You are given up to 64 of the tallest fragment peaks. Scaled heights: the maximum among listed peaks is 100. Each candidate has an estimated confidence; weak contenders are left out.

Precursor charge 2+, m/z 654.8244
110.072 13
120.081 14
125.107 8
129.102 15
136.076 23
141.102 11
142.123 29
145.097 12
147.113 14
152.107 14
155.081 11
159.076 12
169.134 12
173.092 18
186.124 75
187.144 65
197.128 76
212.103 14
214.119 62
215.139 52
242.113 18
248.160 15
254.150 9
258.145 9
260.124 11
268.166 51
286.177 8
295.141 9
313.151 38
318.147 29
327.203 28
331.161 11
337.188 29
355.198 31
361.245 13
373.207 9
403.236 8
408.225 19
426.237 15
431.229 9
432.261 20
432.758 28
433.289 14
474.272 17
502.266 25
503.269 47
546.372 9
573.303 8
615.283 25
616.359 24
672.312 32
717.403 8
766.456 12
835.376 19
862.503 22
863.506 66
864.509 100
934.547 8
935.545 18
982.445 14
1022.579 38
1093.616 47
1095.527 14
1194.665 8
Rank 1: [Carbamidomethyl]-GVLFYGPPGC[Carbamidomethyl]GK
Reliability: moderate
Peak annotations: {"F immonium": 120.081, "y_1-18": 129.102, "Y immonium": 136.076, "y_1": 147.113, "a_2": 186.124, "b_2": 214.119, "internal YGP": 318.147, "b_3": 327.203, "b_4": 474.272, "y_7": 672.312, "y_8": 835.376, "y_9": 982.445, "y_10": 1095.527}

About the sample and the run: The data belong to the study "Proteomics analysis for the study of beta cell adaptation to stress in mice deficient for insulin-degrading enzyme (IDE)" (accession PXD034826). The sample was sourced from Mus musculus. Sample details: strain: NOD; material: pancreatic islets. The enzyme used for digestion was trypsin. The spectra were recorded on timsTOF. Peaks come from MaxQuant's processed lists, in which most multiply charged fragments are given as 1+.